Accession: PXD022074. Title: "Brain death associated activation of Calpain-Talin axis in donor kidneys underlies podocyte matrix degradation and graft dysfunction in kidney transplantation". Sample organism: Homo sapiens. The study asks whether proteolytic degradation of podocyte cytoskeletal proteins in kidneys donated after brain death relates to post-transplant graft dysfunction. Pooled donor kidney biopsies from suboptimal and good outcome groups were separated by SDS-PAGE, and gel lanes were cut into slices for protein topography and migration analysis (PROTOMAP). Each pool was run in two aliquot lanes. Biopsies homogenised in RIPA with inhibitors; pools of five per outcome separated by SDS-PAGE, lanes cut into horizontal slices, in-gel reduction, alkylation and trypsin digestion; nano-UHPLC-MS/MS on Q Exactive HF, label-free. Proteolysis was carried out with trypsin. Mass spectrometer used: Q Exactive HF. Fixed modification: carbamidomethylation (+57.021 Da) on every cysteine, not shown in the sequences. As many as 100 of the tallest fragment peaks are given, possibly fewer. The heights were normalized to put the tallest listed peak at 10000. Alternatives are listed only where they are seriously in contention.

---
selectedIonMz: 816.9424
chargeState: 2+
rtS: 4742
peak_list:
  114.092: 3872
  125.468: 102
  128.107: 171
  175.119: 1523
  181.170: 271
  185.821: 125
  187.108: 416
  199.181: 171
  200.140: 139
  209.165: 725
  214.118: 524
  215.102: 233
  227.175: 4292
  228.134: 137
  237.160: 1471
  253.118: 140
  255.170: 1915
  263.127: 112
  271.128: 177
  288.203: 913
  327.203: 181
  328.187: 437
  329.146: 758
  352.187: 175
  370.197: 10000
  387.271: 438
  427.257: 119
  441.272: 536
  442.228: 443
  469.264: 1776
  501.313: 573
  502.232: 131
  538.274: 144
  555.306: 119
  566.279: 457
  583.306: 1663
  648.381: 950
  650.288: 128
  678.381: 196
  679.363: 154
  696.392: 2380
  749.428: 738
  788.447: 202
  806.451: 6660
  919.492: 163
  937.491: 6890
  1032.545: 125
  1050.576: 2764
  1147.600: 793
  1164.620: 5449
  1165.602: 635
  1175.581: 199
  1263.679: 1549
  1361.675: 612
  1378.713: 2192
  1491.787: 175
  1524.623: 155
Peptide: (+42.01)-VLDVNLMGTFNVIR, 0.75; alternatively anything else, 0.25
Peak identities: 114.092 = a1, 175.119 = y1, 187.108 = internal-DV-CO, 200.140 = internal-NL-CO, 214.118 = internal-VN, 215.102 = internal-DV, 227.175 = a2, 228.134 = internal-NL, 237.160 = b2-H2O, 255.170 = b2, 288.203 = y2, 327.203 = internal-VNL, 328.187 = internal-LDV, 329.146 = internal-DVN, 352.187 = b3-H2O, 370.197 = b3, 387.271 = y3, 441.272 = a4, 442.228 = internal-LDVN, 469.264 = b4, 501.313 = y4, 566.279 = b5-NH3, 583.306 = b5, 648.381 = y5, 678.381 = b6-H2O, 679.363 = b6-NH3, 696.392 = b6, 749.428 = y6, 788.447 = y7-H2O, 806.451 = y7, 937.491 = y8, 1050.576 = y9, 1147.600 = y10-NH3, 1164.620 = y10, 1263.679 = y11, 1361.675 = y12-NH3, 1378.713 = y12, 1491.787 = y13